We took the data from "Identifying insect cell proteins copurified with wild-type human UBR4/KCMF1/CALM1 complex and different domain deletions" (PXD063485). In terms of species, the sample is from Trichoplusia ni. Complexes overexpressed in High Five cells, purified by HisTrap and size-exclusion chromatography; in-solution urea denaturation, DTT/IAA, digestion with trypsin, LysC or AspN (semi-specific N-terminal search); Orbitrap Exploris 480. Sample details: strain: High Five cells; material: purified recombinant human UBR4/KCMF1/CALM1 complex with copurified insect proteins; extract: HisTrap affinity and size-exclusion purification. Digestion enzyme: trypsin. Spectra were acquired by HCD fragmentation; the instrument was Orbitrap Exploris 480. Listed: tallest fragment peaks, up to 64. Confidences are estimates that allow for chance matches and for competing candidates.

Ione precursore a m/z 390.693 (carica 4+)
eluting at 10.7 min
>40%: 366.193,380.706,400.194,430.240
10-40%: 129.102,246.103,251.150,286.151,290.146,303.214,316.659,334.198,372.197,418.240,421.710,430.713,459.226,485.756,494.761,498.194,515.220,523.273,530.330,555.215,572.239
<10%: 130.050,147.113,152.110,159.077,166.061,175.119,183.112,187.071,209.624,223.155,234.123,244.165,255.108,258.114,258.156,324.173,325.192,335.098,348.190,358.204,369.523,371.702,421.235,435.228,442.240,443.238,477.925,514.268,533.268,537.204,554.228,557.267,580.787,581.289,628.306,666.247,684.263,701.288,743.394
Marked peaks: y1 = 147.113 | y2 = 303.214 | y2++ = 152.110 | y3 = 418.240 | y3++ = 209.624 | y4 = 533.268 | y6++ = 380.706 | y7++ = 430.240 | y8++ = 494.761 | y9++ = 523.273 | y10++ = 580.787 | b2 = 286.151 | b3 = 400.194 | b4 = 515.220 | b4++ = 258.114 | b5 = 572.239 | b6 = 701.288 | y1-H2O = 129.102 | y6-H2O++ = 371.702 | y7-H2O++ = 421.235 | y8-H2O++ = 485.756 | y9-H2O++ = 514.268 | b4-NH3 = 498.194 | b5-H2O = 554.228 | b5-NH3 = 555.215 | b6-NH3 = 684.263 | a2 = 258.156 | a3 = 372.197 | internal-GE-CO = 159.077 | internal-GE = 187.071 | internal-VARD = 442.240 | y10++ 13C = 581.289
Rank 1: RENDGEVARDDRK (confidence 99%)
Elemental formula: C60H102N24O25
Monoisotopic mass: 1558.7448 Da
Cleavages seen: 10 of 12
Protein match: CXXC-type zinc finger protein 1 (LOC113498880, A0A7E5W2I5)
Position in protein: 98-110
Taxon: Trichoplusia ni
Measured neutral mass: 1558.743 Da